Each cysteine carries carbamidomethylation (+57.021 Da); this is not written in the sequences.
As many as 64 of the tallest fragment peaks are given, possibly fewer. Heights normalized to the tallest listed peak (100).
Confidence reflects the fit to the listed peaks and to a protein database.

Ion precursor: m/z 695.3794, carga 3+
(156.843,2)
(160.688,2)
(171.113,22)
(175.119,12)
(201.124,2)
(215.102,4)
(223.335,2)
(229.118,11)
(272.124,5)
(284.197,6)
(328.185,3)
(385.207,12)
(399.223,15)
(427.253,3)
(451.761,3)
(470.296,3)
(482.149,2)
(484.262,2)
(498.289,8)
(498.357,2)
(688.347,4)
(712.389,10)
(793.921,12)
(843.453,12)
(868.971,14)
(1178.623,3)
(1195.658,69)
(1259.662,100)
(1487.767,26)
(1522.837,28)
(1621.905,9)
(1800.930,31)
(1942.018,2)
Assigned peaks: 171.113 = b2 | 175.119 = y1 | 201.124 = internal ID-28 | 215.102 = internal DV | 229.118 = internal ID | 284.197 = b3 | 328.185 = internal IDV | 399.223 = b4 | 427.253 = internal IDVV | 451.761 = y7^2 | 470.296 = a5 | 498.289 = b5 | 793.921 = y13^2 | 843.453 = y14^2 | 1195.658 = y10-64 | 1259.662 = y10 | 1487.767 = y12 | 1522.837 = y13-64 | 1621.905 = y14-64 | 1800.930 = y15
Likeliest peptide: GIIDVVIDPMETRPM[+15.9949]IIR [fair, 80%]; or GIIDVVIDPM[+15.9949]ETRPMIIR [speculative, 5%]
Measured neutral mass: 2083.116 Da

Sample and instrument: This one is from Nitrososphaera viennensis EN76. The sample: strain: EN76; material: cells; treatment: copper limitation (TETA chelator); time: 13 days; extract: TRIzol protein extract. The digestion used trypsin. What were the spectra measured on? Q Exactive Plus. Fragments with a clear isotope pattern were recalculated as singly charged ions.